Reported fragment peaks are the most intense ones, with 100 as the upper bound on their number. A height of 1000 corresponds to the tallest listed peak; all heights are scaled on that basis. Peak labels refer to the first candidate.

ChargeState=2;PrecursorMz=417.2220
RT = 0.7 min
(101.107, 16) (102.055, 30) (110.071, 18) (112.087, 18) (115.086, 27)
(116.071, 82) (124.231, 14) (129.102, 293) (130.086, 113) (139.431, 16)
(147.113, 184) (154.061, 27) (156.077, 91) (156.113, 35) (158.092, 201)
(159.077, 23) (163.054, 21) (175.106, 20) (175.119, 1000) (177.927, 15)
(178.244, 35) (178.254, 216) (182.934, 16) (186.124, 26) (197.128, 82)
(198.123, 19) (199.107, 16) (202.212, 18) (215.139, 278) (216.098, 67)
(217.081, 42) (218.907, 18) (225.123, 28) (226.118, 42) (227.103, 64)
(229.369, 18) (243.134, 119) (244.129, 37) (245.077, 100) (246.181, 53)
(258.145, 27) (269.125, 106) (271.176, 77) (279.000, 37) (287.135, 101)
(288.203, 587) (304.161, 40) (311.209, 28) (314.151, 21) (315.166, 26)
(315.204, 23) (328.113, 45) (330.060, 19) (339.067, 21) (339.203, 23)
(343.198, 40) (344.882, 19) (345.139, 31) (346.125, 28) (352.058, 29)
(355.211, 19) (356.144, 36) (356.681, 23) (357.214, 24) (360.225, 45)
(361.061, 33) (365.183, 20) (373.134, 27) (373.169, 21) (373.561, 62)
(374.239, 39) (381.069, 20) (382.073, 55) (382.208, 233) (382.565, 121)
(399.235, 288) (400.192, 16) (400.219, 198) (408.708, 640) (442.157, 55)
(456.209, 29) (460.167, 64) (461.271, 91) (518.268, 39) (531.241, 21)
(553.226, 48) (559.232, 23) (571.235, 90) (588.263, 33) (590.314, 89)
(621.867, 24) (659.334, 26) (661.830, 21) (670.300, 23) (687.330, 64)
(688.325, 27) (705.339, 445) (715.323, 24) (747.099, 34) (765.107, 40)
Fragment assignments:
- 147.113: y1 +K
- 246.181: y2 +V
- 360.225: y3 +N
- 461.271: y4 +T
- 590.314: y5 +E
- 705.339: y6 +D
- 244.129: b2 +KD
- 373.169: b3 +E
- 588.263: b5 +TN
- 687.330: b6 +V
- 129.102: y1-H2O
- 130.086: y1-NH3
- 343.198: y3-NH3
- 226.118: b2-H2O
- 227.103: b2-NH3
- 356.144: b3-NH3
- 456.209: b4-H2O
- 571.235: b5-NH3
- 670.300: b6-NH3
- 101.107: a1
- 659.334: a6
- 408.708: parent-NH3++
- 315.166: internal-TNV
- 328.113: internal-DET-H2O
- 345.139: internal-ETN
- 346.125: internal-DET
- 460.167: internal-DETN
- 102.055: imm E
Match: KDETNVK [very strong]
Chemical formula: C34H60N10O14 | Backbone bonds with an ion: 6 of 6 | Protein's organism: Homo sapiens | Order not shown by the fragments: none

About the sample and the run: Sample species: Homo sapiens. Digest: trypsin. Instrument: Orbitrap Fusion Lumos; fragmentation: HCD.